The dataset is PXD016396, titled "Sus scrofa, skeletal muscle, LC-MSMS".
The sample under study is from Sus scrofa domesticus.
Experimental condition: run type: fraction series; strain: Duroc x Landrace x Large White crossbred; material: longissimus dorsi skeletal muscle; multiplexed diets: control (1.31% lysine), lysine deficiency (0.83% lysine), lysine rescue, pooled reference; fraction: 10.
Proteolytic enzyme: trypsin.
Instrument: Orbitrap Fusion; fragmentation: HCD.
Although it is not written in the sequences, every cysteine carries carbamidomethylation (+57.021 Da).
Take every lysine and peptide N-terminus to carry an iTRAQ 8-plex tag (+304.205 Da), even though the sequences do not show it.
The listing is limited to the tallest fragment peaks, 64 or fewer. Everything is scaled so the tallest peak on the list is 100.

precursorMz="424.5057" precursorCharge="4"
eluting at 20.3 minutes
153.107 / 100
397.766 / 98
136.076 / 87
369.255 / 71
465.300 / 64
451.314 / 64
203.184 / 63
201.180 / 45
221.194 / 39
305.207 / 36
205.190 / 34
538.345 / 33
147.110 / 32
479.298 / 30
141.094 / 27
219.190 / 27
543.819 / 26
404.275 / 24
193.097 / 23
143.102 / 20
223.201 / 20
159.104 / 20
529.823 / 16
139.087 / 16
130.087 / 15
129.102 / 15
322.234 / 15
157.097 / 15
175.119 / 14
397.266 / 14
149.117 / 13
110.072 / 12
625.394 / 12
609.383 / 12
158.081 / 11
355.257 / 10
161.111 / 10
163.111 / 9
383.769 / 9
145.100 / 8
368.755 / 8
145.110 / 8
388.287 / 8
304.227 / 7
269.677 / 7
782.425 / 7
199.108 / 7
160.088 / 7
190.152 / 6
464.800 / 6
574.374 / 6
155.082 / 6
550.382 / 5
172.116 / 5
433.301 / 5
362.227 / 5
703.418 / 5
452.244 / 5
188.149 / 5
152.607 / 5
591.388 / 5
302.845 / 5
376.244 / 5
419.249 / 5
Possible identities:
  KGYEASK, 0.99
PTMs: only the fixed ones | Molecular formula: C55[13C]21H127N18[15N]3O21 | Theoretical neutral mass: 1694.0131 Da | Precursor mass error: -11.4 ppm | Explained intensity: 35% | Bonds covered: 6 of 6 | Order taken from the database: none
What each peak is: b2++ (397.766), immonium Y (136.076), b1++ (369.255), y1+ (451.314), whole tag (305.207), y2+ (538.345), b3++ (479.298), b4++ (543.819), y3+ (609.383), y2++ (269.677), y1-H2O+ (433.301)